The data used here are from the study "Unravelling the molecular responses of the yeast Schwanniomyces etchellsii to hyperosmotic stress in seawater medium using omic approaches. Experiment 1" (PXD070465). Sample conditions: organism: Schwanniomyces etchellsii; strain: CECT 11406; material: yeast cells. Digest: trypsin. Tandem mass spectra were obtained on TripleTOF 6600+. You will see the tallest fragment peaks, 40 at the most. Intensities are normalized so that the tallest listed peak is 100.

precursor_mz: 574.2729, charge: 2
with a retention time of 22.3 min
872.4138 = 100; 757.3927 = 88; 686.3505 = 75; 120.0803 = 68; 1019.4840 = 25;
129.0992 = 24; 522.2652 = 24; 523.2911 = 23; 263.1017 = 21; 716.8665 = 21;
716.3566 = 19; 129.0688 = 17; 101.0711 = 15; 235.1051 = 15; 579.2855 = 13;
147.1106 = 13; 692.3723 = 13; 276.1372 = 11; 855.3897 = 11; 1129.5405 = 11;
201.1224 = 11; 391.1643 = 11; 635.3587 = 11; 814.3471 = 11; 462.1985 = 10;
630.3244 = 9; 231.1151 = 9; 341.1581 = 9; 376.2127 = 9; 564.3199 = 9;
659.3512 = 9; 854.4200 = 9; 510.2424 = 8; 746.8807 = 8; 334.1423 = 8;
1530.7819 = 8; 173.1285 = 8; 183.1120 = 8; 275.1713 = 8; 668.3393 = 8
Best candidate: GAFDAYFTQK 99%
Modifications: none
Elemental formula: C54H74N12O16
Monoisotopic mass: 1146.5346 Da
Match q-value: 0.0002
Observed mass: 1146.531 Da
Fragment matches: 147.1106 [y1], 275.1713 [y2], 376.2127 [y3], 523.2911 [y4], 686.3505 [y5], 757.3927 [y6], 872.4138 [y7], 1019.4840 [y8], 510.2424 [y8^2], 276.1372 [b3], 391.1643 [b4], 462.1985 [b5], 668.3393 [y5-H2O], 854.4200 [y7-H2O], 855.3897 [y7-NH3], 101.0711 [a2], 263.1017 [internal FD], 334.1423 [internal AFD], 120.0803 [imm. F]